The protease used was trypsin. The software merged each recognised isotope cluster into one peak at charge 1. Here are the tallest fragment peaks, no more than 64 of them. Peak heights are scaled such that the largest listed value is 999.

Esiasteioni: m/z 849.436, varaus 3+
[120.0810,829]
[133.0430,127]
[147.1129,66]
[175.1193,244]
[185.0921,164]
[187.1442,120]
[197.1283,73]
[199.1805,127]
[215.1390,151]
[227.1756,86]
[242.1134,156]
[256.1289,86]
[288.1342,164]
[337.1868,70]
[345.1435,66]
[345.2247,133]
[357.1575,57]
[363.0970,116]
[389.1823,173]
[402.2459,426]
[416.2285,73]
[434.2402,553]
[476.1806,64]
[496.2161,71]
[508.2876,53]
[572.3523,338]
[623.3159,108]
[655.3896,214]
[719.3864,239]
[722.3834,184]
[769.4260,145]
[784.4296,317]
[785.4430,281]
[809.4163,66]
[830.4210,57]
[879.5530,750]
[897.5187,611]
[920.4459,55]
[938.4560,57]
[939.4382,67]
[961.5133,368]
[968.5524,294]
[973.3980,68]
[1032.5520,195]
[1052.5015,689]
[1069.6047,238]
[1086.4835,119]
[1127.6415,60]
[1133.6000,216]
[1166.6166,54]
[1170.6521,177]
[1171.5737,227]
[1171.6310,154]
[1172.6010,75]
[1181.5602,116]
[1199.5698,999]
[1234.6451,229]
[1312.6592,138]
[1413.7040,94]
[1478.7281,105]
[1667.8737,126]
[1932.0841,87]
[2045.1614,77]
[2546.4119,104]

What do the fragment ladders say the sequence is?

Precursor m/z 849.436, charge 3+, neutral mass 2545.286 Da.

The y-ion series, read from the C-terminus, with a start of 19.018 (water plus a proton):
y1 175.1193: +156.1015 = R
y3 345.2247: +170.1054 = perhaps A + V, or G + L/I (order unknown)
y4 402.2459: +57.0212 = G
y6 572.3523: +170.1064 = perhaps A + V, or G + L/I (order unknown)
y7 719.3864: +147.0341 = M(+15.99)
y9 961.5133: +242.1269 = perhaps E + L/I, or K + N (order unknown)
y10 1032.5520: +71.0387 = A
y11 1133.6000: +101.0480 = T
y12 1234.6451: +101.0451 = T
From the end of the y ladder to the whole peptide (MH+): 1311.65 = unidentified residues

Start at 1.007 (a proton) and follow the b series from the N-terminus:
b2 227.1756: +226.1683 = tentatively L/I + L/I
b(n) 508.2876: +281.1120 = unidentified residues
b(n) 623.3159: +115.0283 = D
b(n) 722.3834: +99.0675 = V
b(n) 809.4163: +87.0329 = S
b(n) 938.4560: +129.0397 = E
b(n) 1052.5015: +114.0455 = tentatively N, or G + G
b(n) 1199.5698: +147.0683 = F
b(n) 1312.6592: +113.0894 = L/I
b(n) 1413.7040: +101.0448 = T

The steps fix [226.1683 Da][281.1120 Da]DVSE[114.0455 Da]FLTTA[242.1269 Da]M(ox)[170.1064 Da]G[170.1054 Da]R, where a mass stands for residues that they leave open. L is written for L/I.

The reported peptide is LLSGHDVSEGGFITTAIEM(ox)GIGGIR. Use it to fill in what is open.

LL accounts for the 226.1683 gap (calc. 226.168).
SGH accounts for the 281.1120 gap (calc. 281.112).
GG accounts for the 114.0455 gap (calc. 114.043).
IE accounts for the 242.1269 gap (calc. 242.127).
GI accounts for the 170.1064 gap (calc. 170.106).
GI accounts for the 170.1054 gap (calc. 170.106).
Calculated mass 2545.285 Da; observed 2545.286 Da.

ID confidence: almost certain, 99%
Peak labels: imm. F 120.0810; y1 175.1193; int IT-28 187.1442; int IT-18 197.1283; a2 199.1805; int IT 215.1390; b2 227.1756; y3 345.2247; y4 402.2459; b5 508.2876; y6 572.3523; b6 623.3159; y7-64 655.3896; y7 719.3864; b7 722.3834; y8-64 784.4296; b8 809.4163; y8-18 830.4210; y9-64 897.5187; b9-18 920.4459; b9 938.4560; y9 961.5133; y10-64 968.5524; y10 1032.5520; b11 1052.5015; y11-64 1069.6047; y11 1133.6000; y12-64 1170.6521; a12 1171.5737; b12-18 1181.5602; b12 1199.5698; y12 1234.6451; b13 1312.6592; b14 1413.7040